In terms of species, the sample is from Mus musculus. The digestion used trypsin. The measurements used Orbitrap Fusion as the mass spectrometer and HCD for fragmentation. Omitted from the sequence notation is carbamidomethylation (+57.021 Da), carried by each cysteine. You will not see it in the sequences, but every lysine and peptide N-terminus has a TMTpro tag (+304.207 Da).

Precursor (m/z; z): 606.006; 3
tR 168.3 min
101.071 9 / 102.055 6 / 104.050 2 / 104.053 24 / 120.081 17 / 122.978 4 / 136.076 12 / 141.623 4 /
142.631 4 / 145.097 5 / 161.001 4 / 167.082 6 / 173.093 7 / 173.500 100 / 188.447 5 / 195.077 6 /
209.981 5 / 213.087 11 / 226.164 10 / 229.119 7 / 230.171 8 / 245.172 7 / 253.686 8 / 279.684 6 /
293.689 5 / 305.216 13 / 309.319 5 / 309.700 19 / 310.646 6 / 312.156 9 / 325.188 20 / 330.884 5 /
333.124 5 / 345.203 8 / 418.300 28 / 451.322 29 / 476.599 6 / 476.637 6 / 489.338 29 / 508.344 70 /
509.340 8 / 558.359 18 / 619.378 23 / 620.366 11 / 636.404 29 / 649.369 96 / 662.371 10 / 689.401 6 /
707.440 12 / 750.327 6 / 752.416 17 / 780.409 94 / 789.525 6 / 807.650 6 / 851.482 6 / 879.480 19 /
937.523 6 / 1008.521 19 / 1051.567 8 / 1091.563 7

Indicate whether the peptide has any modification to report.
Nope.

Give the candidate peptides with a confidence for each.
LACMVETAQGK
Chance of being right: 99%

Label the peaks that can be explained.
451.322 y1
226.164 y1^2+
508.344 y2
636.404 y3
707.440 y4
937.523 y6
418.300 b1
489.338 b2
649.369 b3
780.409 b4
879.480 b5
1008.521 b6
619.378 y3-NH3
1091.563 b7-H2O
752.416 a4
851.482 a5
145.097 TA-CO internal
173.093 TA internal
229.119 VE internal
101.071 Imm-Q
102.055 Imm-E
104.053 Imm-M
305.216 whole tag

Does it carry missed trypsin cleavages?
None present.

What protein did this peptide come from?
ATP-dependent RNA helicase DHX29 (Dhx29, Q6PGC1), residues 1239 to 1249.